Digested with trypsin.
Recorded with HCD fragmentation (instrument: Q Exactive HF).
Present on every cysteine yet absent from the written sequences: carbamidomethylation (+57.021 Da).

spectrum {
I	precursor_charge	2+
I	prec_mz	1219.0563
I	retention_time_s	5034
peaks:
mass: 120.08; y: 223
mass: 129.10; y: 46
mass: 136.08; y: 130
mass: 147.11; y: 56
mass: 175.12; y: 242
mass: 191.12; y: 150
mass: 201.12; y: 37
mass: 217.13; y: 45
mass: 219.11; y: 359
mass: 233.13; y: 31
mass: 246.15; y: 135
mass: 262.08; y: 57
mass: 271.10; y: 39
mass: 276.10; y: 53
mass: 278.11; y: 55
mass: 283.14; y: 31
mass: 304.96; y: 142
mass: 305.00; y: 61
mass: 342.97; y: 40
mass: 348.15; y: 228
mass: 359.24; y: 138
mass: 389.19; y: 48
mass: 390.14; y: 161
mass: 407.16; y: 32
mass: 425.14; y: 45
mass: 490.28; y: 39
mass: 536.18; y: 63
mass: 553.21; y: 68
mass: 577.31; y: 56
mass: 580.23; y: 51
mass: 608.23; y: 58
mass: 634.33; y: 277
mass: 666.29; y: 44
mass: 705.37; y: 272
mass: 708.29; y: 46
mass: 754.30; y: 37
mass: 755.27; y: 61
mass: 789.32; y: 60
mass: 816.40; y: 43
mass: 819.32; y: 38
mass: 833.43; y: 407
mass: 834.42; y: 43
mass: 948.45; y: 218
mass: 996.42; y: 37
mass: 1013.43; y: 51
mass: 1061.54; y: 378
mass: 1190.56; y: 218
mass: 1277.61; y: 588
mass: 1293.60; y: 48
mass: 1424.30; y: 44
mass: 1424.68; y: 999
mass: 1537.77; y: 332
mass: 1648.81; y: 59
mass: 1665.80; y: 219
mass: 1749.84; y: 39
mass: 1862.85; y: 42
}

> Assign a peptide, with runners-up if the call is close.
AFEYNM[Oxidation]QIFSELDQAGSMLAR (prob. 0.99)

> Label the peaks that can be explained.
120.08 = immonium F, 136.08 = immonium Y, 175.12 = y1, 191.12 = a2, 219.11 = b2, 246.15 = y2, 262.08 = int NM[Oxidation], 276.10 = int M[Oxidation]Q, 278.11 = int YN, 348.15 = b3, 359.24 = y3, 389.19 = int M[Oxidation]QI, 390.14 = int NM[Oxidation]Q, 490.28 = y4, 553.21 = int YNM[Oxidation]Q, 577.31 = y5, 608.23 = b5-NH3, 634.33 = y6, 705.37 = y7, 755.27 = b6-NH3, 816.40 = y8-NH3, 833.43 = y8, 948.45 = y9, 996.42 = b8-NH3, 1013.43 = b8, 1061.54 = y10, 1190.56 = y11, 1277.61 = y12, 1424.68 = y13, 1537.77 = y14, 1648.81 = y15-NH3, 1665.80 = y15

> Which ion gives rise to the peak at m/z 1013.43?
The signal at m/z 1013.43 is annotated b8: the first 8 residues (AFEYNMQI), charge 1+.

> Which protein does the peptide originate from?
Heme oxygenase 2 (Hmox2, O70252), residues 225 to 245.

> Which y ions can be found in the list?
y1, y2, y3, y4, y5, y6, y7, y8, y9, y10, y11, y12, y13, y14 and y15.

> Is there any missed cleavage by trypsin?
Zero.